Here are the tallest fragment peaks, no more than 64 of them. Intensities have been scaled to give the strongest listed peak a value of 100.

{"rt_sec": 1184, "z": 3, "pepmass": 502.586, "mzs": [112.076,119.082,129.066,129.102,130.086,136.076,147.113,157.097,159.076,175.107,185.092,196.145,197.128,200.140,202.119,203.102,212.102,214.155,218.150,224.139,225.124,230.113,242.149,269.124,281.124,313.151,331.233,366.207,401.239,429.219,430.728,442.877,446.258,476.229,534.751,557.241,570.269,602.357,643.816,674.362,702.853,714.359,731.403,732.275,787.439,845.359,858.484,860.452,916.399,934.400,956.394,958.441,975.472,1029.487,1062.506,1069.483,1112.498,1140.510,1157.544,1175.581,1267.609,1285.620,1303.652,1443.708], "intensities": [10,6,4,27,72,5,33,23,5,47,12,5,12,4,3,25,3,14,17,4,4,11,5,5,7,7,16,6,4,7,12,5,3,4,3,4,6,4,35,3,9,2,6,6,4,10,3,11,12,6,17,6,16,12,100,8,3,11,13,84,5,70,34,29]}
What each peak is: y1 +K (147.113), y2 +A (218.150), y3 +L (331.233), y4 +D (446.258), y5 +R (602.357), y6 +E (731.403), y6 2+ (366.207), y7 +E (860.452), y7 2+ (430.728), y8 +D (975.472), y9 +S (1062.506), y10 +L (1175.581), y11 +Q (1303.652), y12 2+ +T (702.853), b2 +TT (203.102), y1-H2O (129.102), y1-NH3 (130.086), y2-H2O (200.140), y8-NH3 (958.441), y11-H2O (1285.620), y11-NH3 2+ (643.816), b2-H2O (185.092), b3-H2O (313.151), a2 (175.107), TQ-CO internal (202.119), TQ-H2O internal (212.102), QL-CO internal (214.155), TQ internal (230.113), QL internal (242.149)
Shortlist:
* TTQLSDEERDLAK, high
Calculated mass: 1504.7369 Da
Backbone bonds with an ion: 12 of 12
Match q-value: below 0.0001
From protein: Glucosidase 2 subunit beta (SMACR_03320, A0A8S9A274)
Neutral mass: 1504.736 Da

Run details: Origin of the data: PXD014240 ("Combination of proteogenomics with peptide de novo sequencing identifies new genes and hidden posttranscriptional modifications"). Sample from Sordaria macrospora. The sample: strain: R19027 (wild type); genotype: wild type; genome: PRJNA391581; material: mycelium; time: 7 days; medium: BMM liquid medium; method: trypsin digestion, pH 8. Protease used: trypsin.